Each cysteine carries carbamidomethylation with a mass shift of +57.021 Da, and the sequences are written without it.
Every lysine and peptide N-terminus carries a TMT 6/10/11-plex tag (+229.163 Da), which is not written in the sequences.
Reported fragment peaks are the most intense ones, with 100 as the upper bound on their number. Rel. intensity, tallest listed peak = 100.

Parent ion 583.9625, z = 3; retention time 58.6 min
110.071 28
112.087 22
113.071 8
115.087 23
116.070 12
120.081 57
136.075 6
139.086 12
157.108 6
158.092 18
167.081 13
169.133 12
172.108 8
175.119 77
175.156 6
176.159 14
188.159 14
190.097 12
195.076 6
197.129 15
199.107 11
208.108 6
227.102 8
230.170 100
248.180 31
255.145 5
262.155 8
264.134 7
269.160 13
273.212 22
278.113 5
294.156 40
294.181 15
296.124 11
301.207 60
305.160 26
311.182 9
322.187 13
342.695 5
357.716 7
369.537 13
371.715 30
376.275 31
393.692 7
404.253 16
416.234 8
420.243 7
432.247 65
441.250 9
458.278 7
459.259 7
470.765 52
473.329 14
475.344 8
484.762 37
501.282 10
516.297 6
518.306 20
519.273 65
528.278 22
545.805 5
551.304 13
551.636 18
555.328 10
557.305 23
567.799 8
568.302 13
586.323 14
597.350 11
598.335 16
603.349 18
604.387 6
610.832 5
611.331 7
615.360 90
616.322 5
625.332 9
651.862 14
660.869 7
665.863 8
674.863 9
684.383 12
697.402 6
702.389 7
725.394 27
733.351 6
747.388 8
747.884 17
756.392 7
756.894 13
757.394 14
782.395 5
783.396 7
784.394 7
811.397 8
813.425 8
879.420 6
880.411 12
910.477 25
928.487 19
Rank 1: AMPGRPES[Phospho]PPVFR (prob. 99%)
Cleavages seen: 10 of 12
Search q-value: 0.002
Observed mass: 1748.866 Da
Peptide ends: one end was not made by the enzyme
Residues whose order the peaks leave open: P3-G4, P10-V11
Interpreted peaks:
230.17: whole tag
615.36: y5
175.12: y1
432.25: b2
519.27: b8-98^2
301.21: b1
120.08: F immonium
484.76: b7^2
371.72: b5^2
725.39: b5-17
305.16: y2-17
910.48: y8-98
112.09: R-17 immonium
273.21: a1
518.31: y4
158.09: y1-17
551.64: parent-98^3+i
598.34: y5-17
404.25: a2
197.13: internal PV
294.18: internal PPV
586.32: b4
551.30: parent-98^3
322.19: y2
169.13: internal PV-28
684.38: y6-98
199.11: internal PE-28
501.28: y4-17
441.25: internal PPVF
311.18: internal PGR
813.43: y7-98
567.80: b9-98^2
227.10: internal PE
665.86: b11-98^2
611.33: y11-98^2+i
420.24: b6^2
157.11: y1-18
616.32: b10-98^2
610.83: y11-98^2
342.70: y6-98^2

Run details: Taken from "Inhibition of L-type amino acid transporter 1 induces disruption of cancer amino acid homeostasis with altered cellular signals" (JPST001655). This one is from Homo sapiens. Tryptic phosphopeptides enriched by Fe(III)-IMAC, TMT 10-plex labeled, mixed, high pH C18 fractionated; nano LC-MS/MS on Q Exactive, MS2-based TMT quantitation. Sample details: material: biliary tract cancer cells; strain: KKU-100; time: 30 min; extract: Fe(III)-IMAC phosphopeptide enrichment. Proteins were digested with trypsin. MS/MS acquired on Q Exactive.